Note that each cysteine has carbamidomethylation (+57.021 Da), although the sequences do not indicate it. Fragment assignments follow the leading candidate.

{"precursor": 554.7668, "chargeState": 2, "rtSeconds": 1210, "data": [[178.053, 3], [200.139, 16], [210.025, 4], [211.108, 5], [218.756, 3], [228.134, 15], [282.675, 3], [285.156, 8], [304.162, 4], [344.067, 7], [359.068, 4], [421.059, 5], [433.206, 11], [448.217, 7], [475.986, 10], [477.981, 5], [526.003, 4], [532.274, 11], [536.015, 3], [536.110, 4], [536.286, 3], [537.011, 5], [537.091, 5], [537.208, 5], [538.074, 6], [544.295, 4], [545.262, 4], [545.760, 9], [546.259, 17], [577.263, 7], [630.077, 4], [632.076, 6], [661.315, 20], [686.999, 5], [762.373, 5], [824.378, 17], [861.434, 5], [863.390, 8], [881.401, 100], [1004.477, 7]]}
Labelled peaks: 304.162 y2 | 433.206 y3 | 532.274 y4 | 661.315 y5 | 824.378 y6 | 881.401 y7 | 228.134 b2 | 285.156 b3 | 448.217 b4 | 577.263 b5 | 863.390 y7-H2O | 211.108 b2-NH3 | 200.139 a2 | 545.760 prec-H2O++ | 546.259 prec-NH3++
Match: NLGYEVEER
Conf.: 0.99
Modified residues: none
Calculated monoisotopic mass: 1107.5197 Da
Matched intensity: 67%
Cleavages seen: 6 of 8
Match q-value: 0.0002
From protein: Probable branched-chain-amino-acid aminotransferase (ilvE, P63512)
Measured neutral mass: 1107.519 Da

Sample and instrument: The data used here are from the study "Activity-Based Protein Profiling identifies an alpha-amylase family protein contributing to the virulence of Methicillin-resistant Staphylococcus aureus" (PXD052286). Material from Staphylococcus aureus was analysed. Sample details: strain: USA300 JE2; material: cells; medium: tryptic soy agar with 100 mM MgCl2; time: 24 h growth; extract: streptavidin enrichment of probe-labelled proteins. Proteins were proteolysed with trypsin. The fragmentation method was CID, and the measurements were made on LTQ Orbitrap.